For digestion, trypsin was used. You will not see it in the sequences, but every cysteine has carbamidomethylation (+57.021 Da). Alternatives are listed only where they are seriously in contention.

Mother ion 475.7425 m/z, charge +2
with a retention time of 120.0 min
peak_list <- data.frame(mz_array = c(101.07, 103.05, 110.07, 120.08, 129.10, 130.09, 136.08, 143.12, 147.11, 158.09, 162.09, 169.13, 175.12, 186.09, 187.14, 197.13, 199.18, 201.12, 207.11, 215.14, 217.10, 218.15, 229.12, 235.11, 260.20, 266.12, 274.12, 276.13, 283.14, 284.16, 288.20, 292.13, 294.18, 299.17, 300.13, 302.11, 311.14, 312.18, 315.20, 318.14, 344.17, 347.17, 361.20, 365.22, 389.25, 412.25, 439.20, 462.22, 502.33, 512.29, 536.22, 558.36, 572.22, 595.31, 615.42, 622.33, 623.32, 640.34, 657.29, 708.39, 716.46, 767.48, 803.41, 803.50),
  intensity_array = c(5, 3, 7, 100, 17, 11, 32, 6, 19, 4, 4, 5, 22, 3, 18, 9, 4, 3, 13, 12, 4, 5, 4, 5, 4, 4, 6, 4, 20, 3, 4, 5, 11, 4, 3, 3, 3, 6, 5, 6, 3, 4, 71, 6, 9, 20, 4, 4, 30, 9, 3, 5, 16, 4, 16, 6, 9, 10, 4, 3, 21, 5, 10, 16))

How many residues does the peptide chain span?
7 residues long.

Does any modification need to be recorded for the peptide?
No, none.

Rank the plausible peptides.
FYQFAFK - secure, 99%

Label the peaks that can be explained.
{"120.08": "imm F", "136.08": "imm Y", "283.14": "a(2)", "147.11": "y(1)", "129.10": "y(1)-H2O", "294.18": "y(2)", "130.09": "y(1)-NH3", "803.41": "y(6)", "640.34": "y(5)", "623.32": "y(5)-NH3", "512.29": "y(4)", "365.22": "y(3)", "101.07": "imm Q", "347.17": "internal-QFA", "439.20": "b(3)", "311.14": "b(2)"}

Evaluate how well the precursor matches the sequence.
m/z calculated: 475.7422. Resulting error: +0.7 ppm.